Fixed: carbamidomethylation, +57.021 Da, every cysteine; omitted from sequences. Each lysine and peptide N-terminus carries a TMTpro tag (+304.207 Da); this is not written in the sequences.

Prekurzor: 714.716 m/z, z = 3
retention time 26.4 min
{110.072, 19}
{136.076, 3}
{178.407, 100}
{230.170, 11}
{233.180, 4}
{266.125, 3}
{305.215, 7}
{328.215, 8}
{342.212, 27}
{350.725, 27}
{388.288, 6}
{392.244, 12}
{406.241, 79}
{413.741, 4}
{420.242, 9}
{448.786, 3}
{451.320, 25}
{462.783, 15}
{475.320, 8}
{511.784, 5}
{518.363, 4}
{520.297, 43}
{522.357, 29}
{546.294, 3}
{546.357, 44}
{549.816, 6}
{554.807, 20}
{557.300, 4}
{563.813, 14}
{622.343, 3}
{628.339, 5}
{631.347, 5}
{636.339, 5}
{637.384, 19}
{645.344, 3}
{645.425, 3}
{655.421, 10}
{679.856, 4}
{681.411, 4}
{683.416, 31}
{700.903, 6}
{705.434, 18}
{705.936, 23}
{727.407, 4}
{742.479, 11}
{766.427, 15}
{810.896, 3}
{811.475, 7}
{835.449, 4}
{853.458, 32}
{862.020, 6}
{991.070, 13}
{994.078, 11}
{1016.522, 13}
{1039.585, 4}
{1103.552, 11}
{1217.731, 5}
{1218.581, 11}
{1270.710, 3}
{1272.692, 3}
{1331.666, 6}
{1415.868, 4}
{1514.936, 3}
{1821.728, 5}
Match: LGAHQLDSYSEDAK - secure
PTMs: only the fixed ones
Elemental formula: C81[13C]14H150N20[15N]4O31
Theoretical neutral mass: 2141.1250 Da
Share of listed intensity explained: 61%
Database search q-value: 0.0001
Order not fixed by the main ion series: L1-G2
Labelled peaks:
{110.072, 19} = imm H
{136.076, 3} = imm Y
{178.407, 100} = unassigned
{230.170, 11} = unassigned
{233.180, 4} = unassigned
{266.125, 3} = internal HQ
{305.215, 7} = intact tag
{328.215, 8} = unassigned
{342.212, 27} = b4²⁺
{350.725, 27} = unassigned
{388.288, 6} = unassigned
{392.244, 12} = unassigned
{406.241, 79} = b5²⁺
{413.741, 4} = unassigned
{420.242, 9} = unassigned
{448.786, 3} = unassigned
{451.320, 25} = y1
{462.783, 15} = b6²⁺
{475.320, 8} = b2
{511.784, 5} = b7-NH3²⁺
{518.363, 4} = a3
{520.297, 43} = b7²⁺
{522.357, 29} = y2
{546.294, 3} = unassigned
{546.357, 44} = b3
{549.816, 6} = unassigned
{554.807, 20} = b8-H2O²⁺
{557.300, 4} = unassigned
{563.813, 14} = b8²⁺
{622.343, 3} = unassigned
{628.339, 5} = unassigned
{631.347, 5} = unassigned
{636.339, 5} = b9-H2O²⁺
{637.384, 19} = y3
{645.344, 3} = b9²⁺
{645.425, 3} = unassigned
{655.421, 10} = a4
{679.856, 4} = b10-H2O²⁺
{681.411, 4} = unassigned
{683.416, 31} = b4
{700.903, 6} = unassigned
{705.434, 18} = unassigned
{705.936, 23} = unassigned
{727.407, 4} = unassigned
{742.479, 11} = unassigned
{766.427, 15} = y4
{810.896, 3} = b12²⁺
{811.475, 7} = b5
{835.449, 4} = y5-H2O
{853.458, 32} = y5
{862.020, 6} = unassigned
{991.070, 13} = unassigned
{994.078, 11} = unassigned
{1016.522, 13} = y6
{1039.585, 4} = b7
{1103.552, 11} = y7
{1217.731, 5} = unassigned
{1218.581, 11} = y8
{1270.710, 3} = unassigned
{1272.692, 3} = unassigned
{1331.666, 6} = y9
{1415.868, 4} = unassigned
{1514.936, 3} = unassigned
{1821.728, 5} = unassigned

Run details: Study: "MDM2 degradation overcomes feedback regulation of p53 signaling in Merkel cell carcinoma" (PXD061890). The sample derives from Homo sapiens. Digest: trypsin. The fragmentation method was HCD, and the measurements were made on Orbitrap Fusion Lumos.